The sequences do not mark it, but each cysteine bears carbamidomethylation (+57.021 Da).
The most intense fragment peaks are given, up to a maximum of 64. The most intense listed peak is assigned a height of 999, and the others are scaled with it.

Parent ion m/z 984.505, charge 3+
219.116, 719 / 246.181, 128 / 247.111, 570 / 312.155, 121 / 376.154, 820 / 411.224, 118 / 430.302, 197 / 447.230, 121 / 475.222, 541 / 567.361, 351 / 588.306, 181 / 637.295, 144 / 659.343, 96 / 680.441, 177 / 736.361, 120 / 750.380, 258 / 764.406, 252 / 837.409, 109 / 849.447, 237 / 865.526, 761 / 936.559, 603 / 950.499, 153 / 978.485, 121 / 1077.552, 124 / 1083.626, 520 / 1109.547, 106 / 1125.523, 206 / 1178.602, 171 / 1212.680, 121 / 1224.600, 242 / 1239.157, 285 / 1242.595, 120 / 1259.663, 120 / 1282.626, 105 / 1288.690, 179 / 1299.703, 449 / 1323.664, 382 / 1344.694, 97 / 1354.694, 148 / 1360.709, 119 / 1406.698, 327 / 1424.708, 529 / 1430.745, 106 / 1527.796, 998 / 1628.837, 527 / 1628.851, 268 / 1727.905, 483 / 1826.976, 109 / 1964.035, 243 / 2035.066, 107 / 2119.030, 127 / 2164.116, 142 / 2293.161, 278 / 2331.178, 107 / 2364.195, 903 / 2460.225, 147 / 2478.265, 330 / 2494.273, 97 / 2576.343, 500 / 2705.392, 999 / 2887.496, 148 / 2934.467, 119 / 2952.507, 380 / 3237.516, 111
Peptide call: M(+15.99)VEVLAEEAHVVTPMSEFAGQIHAIVK, probability 0.99
Chemical formula: C131H211N33O40S2; Calculated monoisotopic mass: 2950.4933 Da; Share of listed intensity explained: 78%; Backbone bonds with an ion: 22 of 26; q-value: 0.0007; Source protein: Vitellogenin (NEMVEDRAFT_v1g205229, A7S177)
Interpreted peaks:
* 219.116 = a2
* 246.181 = y2
* 247.111 = b2
* 312.155 = b3-CH4SO
* 376.154 = b3
* 411.224 = b4-CH4SO
* 430.302 = y4
* 475.222 = b4
* 567.361 = y5
* 588.306 = b5
* 659.343 = b6
* 680.441 = y6
* 764.406 = y14++
* 865.526 = y8
* 936.559 = y9
* 1083.626 = y10
* 1125.523 = b10
* 1212.680 = y11
* 1224.600 = b11
* 1239.157 = y23++
* 1259.663 = b12-CH4SO
* 1288.690 = y24++
* 1299.703 = y12
* 1323.664 = b12
* 1344.694 = y25-NH3++
* 1360.709 = b13-CH4SO
* 1406.698 = b13-H2O
* 1424.708 = b13
* 1430.745 = y13
* 1527.796 = y14
* 1628.851 = y15
* 1727.905 = y16
* 1826.976 = y17
* 1964.035 = y18
* 2035.066 = y19
* 2164.116 = y20
* 2293.161 = y21
* 2364.195 = y22
* 2576.343 = y24
* 2705.392 = y25

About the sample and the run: Source organism: Nematostella vectensis. The peptides come from proteins digested with trypsin. Data were collected on Q Exactive. Fragment peaks have been charge-reduced to 1+ wherever their charge could be determined.